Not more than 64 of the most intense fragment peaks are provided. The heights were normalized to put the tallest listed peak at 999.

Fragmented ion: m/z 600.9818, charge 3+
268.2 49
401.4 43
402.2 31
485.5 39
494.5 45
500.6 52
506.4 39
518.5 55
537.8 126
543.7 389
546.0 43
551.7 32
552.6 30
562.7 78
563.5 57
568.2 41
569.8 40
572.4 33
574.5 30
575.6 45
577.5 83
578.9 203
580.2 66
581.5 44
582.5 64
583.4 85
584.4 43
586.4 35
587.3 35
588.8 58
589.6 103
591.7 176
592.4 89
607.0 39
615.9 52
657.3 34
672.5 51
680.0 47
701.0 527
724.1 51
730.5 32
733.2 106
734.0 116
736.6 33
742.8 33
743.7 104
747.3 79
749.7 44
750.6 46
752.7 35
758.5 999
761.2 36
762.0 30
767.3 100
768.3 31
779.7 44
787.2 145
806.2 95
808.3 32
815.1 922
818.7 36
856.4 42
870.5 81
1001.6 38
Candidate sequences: {"ATIDGLQNLKN[Deamidated]AEDVAK": "moderate, 75%", "ATIDGLQN[Deamidated]LKNAEDVAK": "very weak, 10%"}
Precursor neutral mass: 1799.924 Da
Marked peaks (first sequence): 747.3 y7; 615.9 y11 2+; 672.5 y12 2+ +L; 701.0 y13 2+ +G; 758.5 y14 2+ +D; 815.1 y15 2+ +I; 543.7 y15 3+; 577.5 y16 3+ +T; 806.2 y15-H2O 2+; 537.8 y15-H2O 3+; 734.0 b14-H2O 2+

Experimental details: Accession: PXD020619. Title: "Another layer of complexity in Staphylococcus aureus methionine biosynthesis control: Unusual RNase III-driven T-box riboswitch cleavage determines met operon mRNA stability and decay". Taxonomy: Staphylococcus aureus subsp. aureus str. Newman. Proteolytic enzyme: trypsin. Fragmentation = CID. Fragment tolerance: 0.5 m/z.